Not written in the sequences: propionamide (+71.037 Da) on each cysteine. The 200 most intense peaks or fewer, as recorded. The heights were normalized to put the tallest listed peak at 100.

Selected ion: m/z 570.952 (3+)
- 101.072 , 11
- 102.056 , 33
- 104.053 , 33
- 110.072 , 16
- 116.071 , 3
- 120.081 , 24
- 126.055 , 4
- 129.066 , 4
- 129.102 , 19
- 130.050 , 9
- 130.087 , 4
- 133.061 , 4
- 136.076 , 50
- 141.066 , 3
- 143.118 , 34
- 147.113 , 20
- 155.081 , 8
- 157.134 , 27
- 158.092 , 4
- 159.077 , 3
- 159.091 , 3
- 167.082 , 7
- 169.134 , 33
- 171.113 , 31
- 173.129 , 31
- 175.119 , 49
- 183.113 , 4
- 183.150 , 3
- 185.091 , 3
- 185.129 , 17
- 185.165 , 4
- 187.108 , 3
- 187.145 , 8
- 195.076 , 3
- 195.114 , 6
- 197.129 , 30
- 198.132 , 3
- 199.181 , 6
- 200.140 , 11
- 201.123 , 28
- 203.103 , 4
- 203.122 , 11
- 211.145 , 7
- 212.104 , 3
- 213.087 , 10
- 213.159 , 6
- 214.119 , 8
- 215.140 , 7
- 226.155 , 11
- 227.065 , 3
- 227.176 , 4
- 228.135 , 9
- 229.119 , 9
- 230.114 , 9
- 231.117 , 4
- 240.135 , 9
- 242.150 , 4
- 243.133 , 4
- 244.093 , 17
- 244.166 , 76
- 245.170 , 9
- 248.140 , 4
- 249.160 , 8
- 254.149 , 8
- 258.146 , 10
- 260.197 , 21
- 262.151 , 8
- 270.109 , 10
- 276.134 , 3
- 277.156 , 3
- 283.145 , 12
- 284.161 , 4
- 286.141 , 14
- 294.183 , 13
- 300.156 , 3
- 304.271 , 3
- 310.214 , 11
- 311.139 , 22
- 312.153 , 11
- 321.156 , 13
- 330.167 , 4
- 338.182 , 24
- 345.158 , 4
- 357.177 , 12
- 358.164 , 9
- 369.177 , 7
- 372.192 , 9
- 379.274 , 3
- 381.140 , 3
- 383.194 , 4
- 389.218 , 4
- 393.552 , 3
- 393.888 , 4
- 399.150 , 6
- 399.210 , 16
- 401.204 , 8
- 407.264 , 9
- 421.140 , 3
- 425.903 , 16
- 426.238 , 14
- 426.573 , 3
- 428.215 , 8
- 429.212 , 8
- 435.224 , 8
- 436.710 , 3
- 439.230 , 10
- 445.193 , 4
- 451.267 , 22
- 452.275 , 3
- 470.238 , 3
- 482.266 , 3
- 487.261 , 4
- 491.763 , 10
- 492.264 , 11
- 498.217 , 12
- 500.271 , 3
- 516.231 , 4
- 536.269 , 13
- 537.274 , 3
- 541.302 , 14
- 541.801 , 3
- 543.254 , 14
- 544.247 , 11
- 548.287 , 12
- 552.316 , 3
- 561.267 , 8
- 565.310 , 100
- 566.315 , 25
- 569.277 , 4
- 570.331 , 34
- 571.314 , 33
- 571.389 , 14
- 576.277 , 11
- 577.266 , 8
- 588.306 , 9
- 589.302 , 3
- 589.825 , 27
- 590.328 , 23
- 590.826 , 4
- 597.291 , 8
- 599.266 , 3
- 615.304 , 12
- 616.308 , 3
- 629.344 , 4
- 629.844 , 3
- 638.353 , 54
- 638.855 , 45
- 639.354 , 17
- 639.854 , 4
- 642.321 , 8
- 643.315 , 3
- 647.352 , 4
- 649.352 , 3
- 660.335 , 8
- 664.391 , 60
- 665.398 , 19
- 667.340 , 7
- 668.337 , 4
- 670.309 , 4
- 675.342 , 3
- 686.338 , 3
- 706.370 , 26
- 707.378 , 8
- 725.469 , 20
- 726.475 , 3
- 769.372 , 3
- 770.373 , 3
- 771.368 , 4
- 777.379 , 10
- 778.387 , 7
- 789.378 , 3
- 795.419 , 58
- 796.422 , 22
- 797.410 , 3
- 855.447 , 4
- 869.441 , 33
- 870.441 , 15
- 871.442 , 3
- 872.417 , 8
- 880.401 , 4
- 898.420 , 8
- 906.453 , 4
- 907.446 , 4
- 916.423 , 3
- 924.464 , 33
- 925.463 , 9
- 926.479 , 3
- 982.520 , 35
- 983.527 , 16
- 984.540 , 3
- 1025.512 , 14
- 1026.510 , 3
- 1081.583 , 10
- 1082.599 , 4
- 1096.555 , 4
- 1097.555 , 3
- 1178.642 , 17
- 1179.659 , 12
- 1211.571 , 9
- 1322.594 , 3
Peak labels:
565.310 → y4
795.419 → y6
136.076 → immonium Y
175.119 → y1
143.118 → a2
104.053 → immonium M
102.056 → immonium E
924.464 → y7
171.113 → b2
566.315 → y4+i
338.182 → y2
451.267 → y3
796.422 → y6+i
1025.512 → y8
321.156 → y2-NH3
615.304 → b6
548.287 → y4-NH3
312.153 → internal SLE-H2O
258.146 → b3
1211.571 → y10
358.164 → internal LED
240.135 → b3-H2O
925.463 → y7+i
898.420 → b9-H2O
597.291 → b6-H2O
401.204 → internal ASLE
906.453 → y7-H2O
647.352 → y5-NH3
158.092 → y1-NH3
1096.555 → y9
445.193 → internal SLED
345.158 → internal MVN
330.167 → internal SLE
1026.510 → y8+i
1097.555 → y9+i
452.275 → y3+i
616.308 → b6+i
686.338 → b7
769.372 → b8-H2O
916.423 → b9
500.271 → b5
482.266 → b5-H2O
770.373 → b8-H2O+i
Candidate peptides: {"VASLEDATEMVNLYR": "99%"}
Mods: none; Formula: C73H119N19O26S; Monoisotopic mass: 1709.8294 Da; Share of listed intensity explained: 30%; Bonds covered: 11 of 14; Neutral mass: 1709.834 Da; Order not fixed by the main ion series: V1-A2, L4-E5, M10-V11

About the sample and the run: The proteins underwent trypsin digestion. Data acquired on Q Exactive.